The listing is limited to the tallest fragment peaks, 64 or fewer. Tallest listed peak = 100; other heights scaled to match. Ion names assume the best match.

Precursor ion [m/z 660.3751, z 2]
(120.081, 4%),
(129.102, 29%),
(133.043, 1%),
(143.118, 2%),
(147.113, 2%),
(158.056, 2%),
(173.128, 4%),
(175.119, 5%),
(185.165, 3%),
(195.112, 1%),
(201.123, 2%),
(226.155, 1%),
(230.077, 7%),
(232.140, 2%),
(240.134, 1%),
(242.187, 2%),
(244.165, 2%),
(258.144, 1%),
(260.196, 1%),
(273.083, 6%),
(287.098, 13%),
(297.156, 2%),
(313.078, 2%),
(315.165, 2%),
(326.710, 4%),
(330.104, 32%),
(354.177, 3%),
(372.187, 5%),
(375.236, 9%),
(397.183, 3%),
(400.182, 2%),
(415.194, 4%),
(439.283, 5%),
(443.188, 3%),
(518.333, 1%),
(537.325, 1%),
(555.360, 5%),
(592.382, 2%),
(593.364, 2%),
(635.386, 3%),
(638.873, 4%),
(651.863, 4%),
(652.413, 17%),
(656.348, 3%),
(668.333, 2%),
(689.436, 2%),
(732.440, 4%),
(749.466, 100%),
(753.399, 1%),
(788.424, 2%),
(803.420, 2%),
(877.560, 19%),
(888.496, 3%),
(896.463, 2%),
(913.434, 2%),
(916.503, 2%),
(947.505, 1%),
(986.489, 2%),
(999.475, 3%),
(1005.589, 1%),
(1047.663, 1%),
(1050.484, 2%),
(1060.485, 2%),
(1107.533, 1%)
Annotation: b2 (158.056), y1 (175.119), internal PP (195.112), internal KP (226.155), internal GDG (230.077), y2 (232.140), internal IK (242.187), b3 (273.083), y6^2 (326.710), b4 (330.104), y7^2 (375.236), a5 (415.194), y8^2 (439.283), b5 (443.188), internal PPPII (518.333), y5 (555.360), y6-NH3 (635.386), precursor-NH3^2 (651.863), y6 (652.413), b7 (668.333), y7-NH3 (732.440), y7 (749.466), y8 (877.560), y10 (1047.663)
Candidates, best first:
#1 [Carbamyl]-GGDGIKPPPIIGR | high, 99%
Calculated mass: 1318.7357 Da
Error: -0.1 ppm
Matched intensity: 66%
Cleavages seen: 9 of 12
Taxon: Homo sapiens
Observed mass: 1318.736 Da

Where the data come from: This sample is of Homo sapiens origin. Sample conditions: clinical group: histologically normal; time: fetal; material: testis; extract: basic reversed-phase peptide fractionation; method: basic reversed-phase fractionation, LTQ Orbitrap Elite; fraction: 05. Digested with trypsin. The spectra were recorded with HCD fragmentation.